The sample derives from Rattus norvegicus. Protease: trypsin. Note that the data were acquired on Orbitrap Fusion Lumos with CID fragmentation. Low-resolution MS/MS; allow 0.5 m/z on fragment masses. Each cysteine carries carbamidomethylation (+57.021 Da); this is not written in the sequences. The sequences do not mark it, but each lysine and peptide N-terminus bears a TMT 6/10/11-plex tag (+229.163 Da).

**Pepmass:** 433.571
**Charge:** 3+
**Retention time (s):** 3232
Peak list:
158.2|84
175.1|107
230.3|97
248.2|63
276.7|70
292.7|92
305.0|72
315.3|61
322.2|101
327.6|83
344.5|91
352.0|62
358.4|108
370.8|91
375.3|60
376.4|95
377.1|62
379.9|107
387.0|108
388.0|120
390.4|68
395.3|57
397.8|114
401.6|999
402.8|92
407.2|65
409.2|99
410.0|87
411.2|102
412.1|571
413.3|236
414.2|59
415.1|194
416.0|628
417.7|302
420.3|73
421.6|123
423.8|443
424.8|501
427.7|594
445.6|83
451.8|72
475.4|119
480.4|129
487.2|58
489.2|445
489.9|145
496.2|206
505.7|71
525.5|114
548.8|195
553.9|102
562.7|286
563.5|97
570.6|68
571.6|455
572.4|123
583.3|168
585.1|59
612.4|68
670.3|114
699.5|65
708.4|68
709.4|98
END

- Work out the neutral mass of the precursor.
  The neutral mass is 1297.691 Da, from (m/z − 1.00728) × 3.

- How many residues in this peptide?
  10 residues.

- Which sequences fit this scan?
  RVGSSSSSFR (confidence 99%)

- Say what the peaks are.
  175.1: y1
315.3: b4++
322.2: y2
409.2: y3
427.7: p-H2O+++
489.2: b8++
496.2: y4
562.7: b9++
583.3: y5
612.4: b4-NH3
670.3: y6

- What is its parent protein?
  Keratin, type II cytoskeletal 8 (Krt8, Q10758), residues 40 to 49 (other genes whose proteins hold it: 1).

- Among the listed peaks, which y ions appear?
  y1, y2, y3, y4, y5 and y6.

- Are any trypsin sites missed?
  Uncut after R1; total 1.

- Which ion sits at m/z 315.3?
  m/z 315.3 is assigned as b4++, that is, the first 4 residues (RVGS), charge 2+.